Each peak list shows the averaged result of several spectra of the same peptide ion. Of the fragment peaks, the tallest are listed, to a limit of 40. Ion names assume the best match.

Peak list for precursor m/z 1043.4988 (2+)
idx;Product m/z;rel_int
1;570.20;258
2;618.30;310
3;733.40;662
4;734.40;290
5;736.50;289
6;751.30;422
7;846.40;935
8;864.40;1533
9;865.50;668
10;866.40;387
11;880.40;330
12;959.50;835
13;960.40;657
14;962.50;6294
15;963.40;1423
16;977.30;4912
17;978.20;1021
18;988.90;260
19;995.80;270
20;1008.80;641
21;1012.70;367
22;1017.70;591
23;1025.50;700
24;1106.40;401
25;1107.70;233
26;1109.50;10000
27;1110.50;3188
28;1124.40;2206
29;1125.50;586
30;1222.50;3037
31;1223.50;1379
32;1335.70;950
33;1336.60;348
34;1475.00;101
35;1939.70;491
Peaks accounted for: y6 (736.50); y8 +PE (962.50); y9 +F (1109.50); y10 +I (1222.50); y11 +I (1335.70); b6 (751.30); b7 +I (864.40); b8 +I (977.30); b9 +F (1124.40); b5-H2O (570.20); b6-H2O (733.40); b7-H2O (846.40); b8-H2O (959.50); b9-H2O (1106.40); b6-H2O isotope (734.40); y8 isotope (963.40); b8 isotope (978.20); y9 isotope (1110.50); b9 isotope (1125.50); y10 isotope (1223.50); y11 isotope (1336.60)
Peptide call: EVEDDYIIFPEEAEFIK [fairly confident, 90%]
Modified residues: none | Theoretical neutral mass: 2084.9830 Da | Source protein: Proteasomal ubiquitin receptor ADRM1 homolog rpn1302 (rpn1302, Q9USM1) | Protein positions: 69-85 | Stretches of unproven order: E1-Y6, P10-E11, E12-K17

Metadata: Material from Schizosaccharomyces pombe was analysed. Fragmentation used: CID. Fragment m/z values are accurate only to about 0.5.